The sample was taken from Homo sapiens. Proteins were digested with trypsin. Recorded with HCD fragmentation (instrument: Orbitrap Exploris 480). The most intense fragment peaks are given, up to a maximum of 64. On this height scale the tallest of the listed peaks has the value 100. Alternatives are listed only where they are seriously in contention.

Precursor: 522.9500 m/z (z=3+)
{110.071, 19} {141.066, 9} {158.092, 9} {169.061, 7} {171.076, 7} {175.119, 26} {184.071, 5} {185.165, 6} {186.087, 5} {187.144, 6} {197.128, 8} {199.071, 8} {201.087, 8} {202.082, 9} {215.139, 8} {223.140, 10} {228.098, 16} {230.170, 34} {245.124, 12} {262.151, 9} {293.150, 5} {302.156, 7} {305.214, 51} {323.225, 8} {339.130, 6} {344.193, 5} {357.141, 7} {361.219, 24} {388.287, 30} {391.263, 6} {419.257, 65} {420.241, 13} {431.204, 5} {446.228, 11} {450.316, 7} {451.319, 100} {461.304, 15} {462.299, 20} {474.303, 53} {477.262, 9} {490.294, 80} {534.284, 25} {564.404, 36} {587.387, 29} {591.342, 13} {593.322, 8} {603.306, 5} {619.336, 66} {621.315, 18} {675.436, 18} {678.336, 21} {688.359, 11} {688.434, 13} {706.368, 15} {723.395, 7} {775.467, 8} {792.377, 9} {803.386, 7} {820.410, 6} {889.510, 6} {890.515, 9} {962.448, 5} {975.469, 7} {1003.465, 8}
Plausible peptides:
- [+304.2071]-DGGSGNSTIIVSR - confident, 99%
Mods: a TMTpro tag on the N-terminus
Elemental formula: C58[13C]7H112N18[15N]2O24
Monoisotopic mass: 1565.8334 Da
Precursor mass error: -3.3 ppm
Matched intensity: 34%
Backbone bonds with an ion: 12 of 12
Neutral mass: 1565.828 Da
Identified fragments: 158.092 -> y1-NH3; 175.119 -> y1; 184.071 -> internal GGS-H2O; 202.082 -> internal GGS; 245.124 -> y2-NH3; 262.151 -> y2; 305.214 -> tag ion; 344.193 -> y3-NH3; 361.219 -> y3; 420.241 -> b1; 474.303 -> y4; 477.262 -> b2; 534.284 -> b3; 587.387 -> y5; 593.322 -> a4; 603.306 -> b4-H2O; 621.315 -> b4; 678.336 -> b5; 688.434 -> y6; 775.467 -> y7; 792.377 -> b6; 889.510 -> y8; 962.448 -> b8-H2O